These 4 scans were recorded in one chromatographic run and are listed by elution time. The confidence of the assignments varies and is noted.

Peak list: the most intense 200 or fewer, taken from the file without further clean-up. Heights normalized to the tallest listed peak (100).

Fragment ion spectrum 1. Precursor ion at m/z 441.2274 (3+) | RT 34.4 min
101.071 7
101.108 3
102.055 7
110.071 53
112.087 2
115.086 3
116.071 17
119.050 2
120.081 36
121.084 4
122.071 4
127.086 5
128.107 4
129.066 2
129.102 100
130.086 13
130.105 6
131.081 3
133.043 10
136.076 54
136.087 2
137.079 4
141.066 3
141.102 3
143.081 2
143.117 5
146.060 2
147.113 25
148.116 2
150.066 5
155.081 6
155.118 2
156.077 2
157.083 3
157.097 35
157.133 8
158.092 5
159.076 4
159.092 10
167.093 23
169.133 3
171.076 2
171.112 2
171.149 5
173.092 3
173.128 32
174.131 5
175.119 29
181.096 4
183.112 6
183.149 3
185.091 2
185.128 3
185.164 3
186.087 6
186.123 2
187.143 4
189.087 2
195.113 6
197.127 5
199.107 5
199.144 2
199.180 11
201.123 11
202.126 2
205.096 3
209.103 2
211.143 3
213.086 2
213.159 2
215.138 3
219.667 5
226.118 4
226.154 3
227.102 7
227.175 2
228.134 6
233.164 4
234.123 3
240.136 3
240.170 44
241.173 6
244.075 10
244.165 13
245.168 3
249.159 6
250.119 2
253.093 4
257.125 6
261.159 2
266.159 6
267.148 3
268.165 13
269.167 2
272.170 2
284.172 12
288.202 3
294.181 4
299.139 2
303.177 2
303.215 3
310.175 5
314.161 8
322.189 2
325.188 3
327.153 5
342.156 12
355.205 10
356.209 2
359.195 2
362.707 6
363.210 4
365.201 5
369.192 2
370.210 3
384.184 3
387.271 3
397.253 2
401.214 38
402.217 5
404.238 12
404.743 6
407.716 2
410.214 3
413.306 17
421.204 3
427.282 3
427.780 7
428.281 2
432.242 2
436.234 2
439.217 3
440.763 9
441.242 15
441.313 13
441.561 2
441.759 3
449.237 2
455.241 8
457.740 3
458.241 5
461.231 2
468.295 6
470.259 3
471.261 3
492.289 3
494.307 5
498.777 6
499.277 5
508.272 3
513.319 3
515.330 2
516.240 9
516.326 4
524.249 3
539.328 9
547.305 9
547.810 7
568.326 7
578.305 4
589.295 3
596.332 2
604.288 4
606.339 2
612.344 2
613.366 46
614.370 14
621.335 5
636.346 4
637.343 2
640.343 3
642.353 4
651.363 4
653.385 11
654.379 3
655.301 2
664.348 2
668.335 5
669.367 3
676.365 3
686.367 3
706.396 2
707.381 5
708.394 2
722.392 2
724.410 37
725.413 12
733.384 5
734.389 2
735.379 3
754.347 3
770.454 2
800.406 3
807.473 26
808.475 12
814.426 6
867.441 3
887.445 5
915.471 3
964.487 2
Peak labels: 175.119 = y1 +R | 401.214 = y3 +PE | 516.240 = y4 +D | 327.153 = y5^2 +H | 754.347 = y6 +T | 342.156 = b2 +H[Carbamidomethyl]F | 455.241 = b3 +I | 568.326 = b4 +L | 669.367 = b5 +T | 461.231 = b7^2 +HD | 158.092 = y1-17 | 384.184 = y3-17 | 651.363 = b5-18 | 167.093 = a1 | 314.161 = a2 | 102.055 = E immonium | 110.071 = H immonium | 112.087 = R-17 immonium | 120.081 = F immonium | 121.084 = F immonium+i | 402.217 = y3+i
Proposed peptides: {"H[Carbamidomethyl]FILTHDPER": 0.40, "[Carbamidomethyl]-HFILTHDPER": 0.30, "something else": 0.30}
The fragments leave the site open.

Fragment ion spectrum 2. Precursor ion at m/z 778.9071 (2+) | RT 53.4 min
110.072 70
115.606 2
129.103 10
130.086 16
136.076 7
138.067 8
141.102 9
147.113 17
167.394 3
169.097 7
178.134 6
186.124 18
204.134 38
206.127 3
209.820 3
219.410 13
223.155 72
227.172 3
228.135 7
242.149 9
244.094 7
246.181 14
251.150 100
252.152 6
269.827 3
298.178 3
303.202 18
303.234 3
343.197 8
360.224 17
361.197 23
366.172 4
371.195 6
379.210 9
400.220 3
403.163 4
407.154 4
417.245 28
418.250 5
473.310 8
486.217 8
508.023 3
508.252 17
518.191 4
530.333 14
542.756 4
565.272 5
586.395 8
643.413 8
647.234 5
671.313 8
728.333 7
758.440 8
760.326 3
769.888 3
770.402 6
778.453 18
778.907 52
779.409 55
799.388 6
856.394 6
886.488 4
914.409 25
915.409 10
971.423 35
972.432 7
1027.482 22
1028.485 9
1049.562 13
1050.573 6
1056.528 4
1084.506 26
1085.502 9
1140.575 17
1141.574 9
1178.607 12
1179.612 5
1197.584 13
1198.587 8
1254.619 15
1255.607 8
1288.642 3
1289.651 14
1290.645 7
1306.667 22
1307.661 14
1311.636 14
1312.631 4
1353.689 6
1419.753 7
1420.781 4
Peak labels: 147.113 = y1 +K | 246.181 = y2 +V | 360.224 = y3 +N | 473.310 = y4 +L | 586.395 = y5 +L | 758.440 = y6 +D[Carbamidomethyl] | 1049.562 = y8 +YQ | 1178.607 = y9 +E | 1306.667 = y10 +Q | 1419.753 = y11 +L | 251.150 = b2 +HL | 379.210 = b3 +Q | 508.252 = b4 +E | 671.313 = b5 +Y | 971.423 = b7 +QD[Carbamidomethyl] | 486.217 = b7^2 | 1084.506 = b8 +L | 542.756 = b8^2 | 1197.584 = b9 +L | 1311.636 = b10 +N | 129.103 = y1-18 | 130.086 = y1-17 | 343.197 = y3-17 | 1288.642 = y10-18 | 1289.651 = y10-17 | 361.197 = b3-18 | 223.155 = a2 | 770.402 = parent-17^2 | 778.907 = parent^2 | 228.135 = internal LN | 242.149 = internal LQ | 371.195 = internal LQE | 110.072 = H immonium | 136.076 = Y immonium | 252.152 = b2+i | 779.409 = parent^2+i | 972.432 = b7+i | 1050.573 = y8+i | 1085.502 = b8+i | 1179.612 = y9+i | 1198.587 = b9+i | 1290.645 = y10-17+i | 1307.661 = y10+i | 1312.631 = b10+i
Proposed peptides: {"HLQEYQD[Carbamidomethyl]LLNVK": 0.75, "something else": 0.25}

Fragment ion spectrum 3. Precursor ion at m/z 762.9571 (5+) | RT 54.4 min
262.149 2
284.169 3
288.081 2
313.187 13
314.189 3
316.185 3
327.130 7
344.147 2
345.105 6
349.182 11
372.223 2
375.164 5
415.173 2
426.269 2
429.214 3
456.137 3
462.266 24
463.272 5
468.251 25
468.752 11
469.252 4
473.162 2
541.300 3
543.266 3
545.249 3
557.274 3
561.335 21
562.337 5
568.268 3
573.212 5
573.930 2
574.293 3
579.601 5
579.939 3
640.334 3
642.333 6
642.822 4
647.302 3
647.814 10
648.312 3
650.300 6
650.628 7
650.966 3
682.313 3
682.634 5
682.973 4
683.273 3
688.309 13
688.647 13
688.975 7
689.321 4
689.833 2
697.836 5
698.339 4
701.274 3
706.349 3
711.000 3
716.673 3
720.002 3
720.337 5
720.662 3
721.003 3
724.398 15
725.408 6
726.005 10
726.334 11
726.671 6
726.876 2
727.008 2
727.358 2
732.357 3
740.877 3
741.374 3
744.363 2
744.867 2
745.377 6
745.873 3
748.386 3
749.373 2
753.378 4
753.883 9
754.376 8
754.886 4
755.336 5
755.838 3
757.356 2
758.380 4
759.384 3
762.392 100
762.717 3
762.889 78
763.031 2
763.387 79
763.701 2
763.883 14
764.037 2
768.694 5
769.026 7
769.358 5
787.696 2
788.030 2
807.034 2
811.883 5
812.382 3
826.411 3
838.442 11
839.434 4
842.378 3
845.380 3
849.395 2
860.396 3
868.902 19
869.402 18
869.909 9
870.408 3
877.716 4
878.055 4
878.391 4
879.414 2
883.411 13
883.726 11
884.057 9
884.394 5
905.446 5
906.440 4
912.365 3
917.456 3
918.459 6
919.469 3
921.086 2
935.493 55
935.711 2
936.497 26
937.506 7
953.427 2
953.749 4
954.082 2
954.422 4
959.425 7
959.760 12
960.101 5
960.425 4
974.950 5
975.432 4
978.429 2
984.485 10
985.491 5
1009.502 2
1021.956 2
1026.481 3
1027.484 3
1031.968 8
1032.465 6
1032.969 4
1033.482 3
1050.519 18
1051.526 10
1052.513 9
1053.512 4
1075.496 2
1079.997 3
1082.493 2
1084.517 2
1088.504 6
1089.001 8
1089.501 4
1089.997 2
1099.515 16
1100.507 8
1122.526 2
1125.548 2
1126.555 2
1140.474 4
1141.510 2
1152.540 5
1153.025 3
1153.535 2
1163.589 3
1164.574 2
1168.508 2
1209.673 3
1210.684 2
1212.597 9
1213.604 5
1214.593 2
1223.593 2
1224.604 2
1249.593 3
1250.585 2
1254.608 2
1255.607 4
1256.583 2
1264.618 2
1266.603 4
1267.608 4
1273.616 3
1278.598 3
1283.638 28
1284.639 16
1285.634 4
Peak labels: 262.149 = y2 +SR | 349.182 = y3 +S | 462.266 = y4 +L | 561.335 = y5 +V | 724.398 = y6 +Y | 838.442 = y7 +N | 935.493 = y8 +P | 468.251 = y8^2 | 1050.519 = y9 +D | 1163.589 = y10 +L | 415.173 = b4 | 543.266 = b5 +K | 727.358 = b7 +PS | 842.378 = b8 +D | 647.302 = b11^2 +EH[Carbamidomethyl]K | 755.336 = b13^2 +TD | 811.883 = b14^2 +L | 868.902 = b15^2 +N | 579.601 = b15^3 | 974.950 = b17^2 +PD | 650.300 = b17^3 | 1031.968 = b18^2 +N | 688.309 = b18^3 | 1088.504 = b19^2 +L | 726.005 = b19^3 | 1152.540 = b20^2 +Q | 768.694 = b20^3 | 787.696 = b21^3 +G | 921.086 = b25^3 | 959.425 = b26^3 +D | 918.459 = y8-17 | 689.321 = b12-17^2 | 860.396 = b15-17^2 | 1079.997 = b19-17^2 | 288.081 = internal GDD | 313.187 = internal KPS | 327.130 = internal NPD | 344.147 = internal DDL | 345.105 = internal GGDD | 375.164 = internal PNY | 568.268 = internal PDNLQ | 314.189 = internal KPS+i | 463.272 = y4+i | 468.752 = y8^2+i | 469.252 = y8^2+2i | 562.337 = y5+i | 579.939 = b15^3+i | 688.647 = b18^3+i | 725.408 = y6+i | 726.334 = b19^3+i | 726.671 = b19^3+2i | 727.008 = b19^3+3i | 755.838 = b13^2+i | 769.026 = b20^3+i | 769.358 = b20^3+2i | 788.030 = b21^3+i | 812.382 = b14^2+i | 869.402 = b15^2+i | 869.909 = b15^2+2i | 870.408 = b15^2+3i | 919.469 = y8-17+i | 936.497 = y8+i | 937.506 = y8+2i | 959.760 = b26^3+i | 960.101 = b26^3+2i | 1032.465 = b18^2+i | 1032.969 = b18^2+2i | 1051.526 = y9+i | 1089.001 = b19^2+i | 1089.501 = b19^2+2i | 1089.997 = b19^2+3i
Proposed peptides: {"HGGYKPSDEH[Carbamidomethyl]KTDLNPDNLQGGDDLDPNYVLSSR": 0.45, "HGGYKPSDEHK[Carbamidomethyl]TDLNPDNLQGGDDLDPNYVLSSR": 0.15, "HGGYKPSDE[Carbamidomethyl]HKTDLNPDNLQGGDDLDPNYVLSSR": 0.05, "something else": 0.35}
The fragments leave the site open.

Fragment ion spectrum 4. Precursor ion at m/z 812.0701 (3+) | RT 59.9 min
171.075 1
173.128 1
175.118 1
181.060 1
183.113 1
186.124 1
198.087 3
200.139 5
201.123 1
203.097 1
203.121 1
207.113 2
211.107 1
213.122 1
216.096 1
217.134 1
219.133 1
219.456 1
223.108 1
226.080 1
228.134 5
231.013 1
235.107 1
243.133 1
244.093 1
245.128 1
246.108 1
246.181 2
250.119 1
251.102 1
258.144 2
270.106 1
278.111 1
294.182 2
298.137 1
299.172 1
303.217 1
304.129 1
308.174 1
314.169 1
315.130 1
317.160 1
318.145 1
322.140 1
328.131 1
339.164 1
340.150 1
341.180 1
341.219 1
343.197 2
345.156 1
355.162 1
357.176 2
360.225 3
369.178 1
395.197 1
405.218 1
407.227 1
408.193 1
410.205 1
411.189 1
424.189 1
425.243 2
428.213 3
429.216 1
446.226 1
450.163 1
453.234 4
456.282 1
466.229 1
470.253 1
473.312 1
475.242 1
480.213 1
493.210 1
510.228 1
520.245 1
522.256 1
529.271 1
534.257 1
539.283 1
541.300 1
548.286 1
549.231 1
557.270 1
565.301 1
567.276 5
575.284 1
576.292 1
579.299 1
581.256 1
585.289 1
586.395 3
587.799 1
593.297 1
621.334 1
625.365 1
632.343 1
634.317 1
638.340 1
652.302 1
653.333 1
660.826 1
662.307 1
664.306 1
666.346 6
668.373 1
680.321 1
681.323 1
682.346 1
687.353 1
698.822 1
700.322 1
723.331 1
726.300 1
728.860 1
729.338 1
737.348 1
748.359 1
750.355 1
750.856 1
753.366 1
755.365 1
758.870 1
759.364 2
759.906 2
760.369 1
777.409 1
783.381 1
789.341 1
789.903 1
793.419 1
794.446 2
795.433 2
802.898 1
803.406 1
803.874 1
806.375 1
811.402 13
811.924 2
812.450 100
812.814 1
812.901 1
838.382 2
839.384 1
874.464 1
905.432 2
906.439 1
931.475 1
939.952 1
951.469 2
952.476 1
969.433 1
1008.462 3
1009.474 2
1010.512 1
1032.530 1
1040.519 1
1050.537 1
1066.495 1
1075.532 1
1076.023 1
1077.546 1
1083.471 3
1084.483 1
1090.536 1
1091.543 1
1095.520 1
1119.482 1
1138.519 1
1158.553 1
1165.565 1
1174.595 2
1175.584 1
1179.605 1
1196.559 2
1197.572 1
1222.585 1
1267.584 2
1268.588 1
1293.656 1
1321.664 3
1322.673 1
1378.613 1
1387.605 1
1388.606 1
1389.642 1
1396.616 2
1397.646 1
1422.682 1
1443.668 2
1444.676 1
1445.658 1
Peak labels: 175.118 = y1 +R | 475.242 = y3 +NW | 838.382 = y6 +TFD | 951.469 = y7 +I | 1050.537 = y8 +V | 1165.565 = y9 +D | 1222.585 = y10 +G | 593.297 = b5 | 557.270 = b9^2 | 634.317 = b11^2 +PG | 411.189 = y6-17^2 | 1032.530 = y8-18 | 575.284 = b5-18 | 723.331 = b6-17 | 1095.520 = b9-18 | 565.301 = a5 | 576.292 = b5-18+i | 839.384 = y6+i | 952.476 = y7+i
Proposed peptides: {"ESKFTFKMNPGDVITFDNWR isolated at M+2": 0.90}

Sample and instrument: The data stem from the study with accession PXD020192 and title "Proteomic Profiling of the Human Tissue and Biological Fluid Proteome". The sample under study is from Homo sapiens. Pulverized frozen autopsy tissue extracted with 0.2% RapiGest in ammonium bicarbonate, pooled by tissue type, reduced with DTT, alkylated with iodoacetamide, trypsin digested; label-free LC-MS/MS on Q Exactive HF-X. Experimental condition: material: medulla oblongata; clinical group: normal. The sample was digested using trypsin. Fragmented by HCD.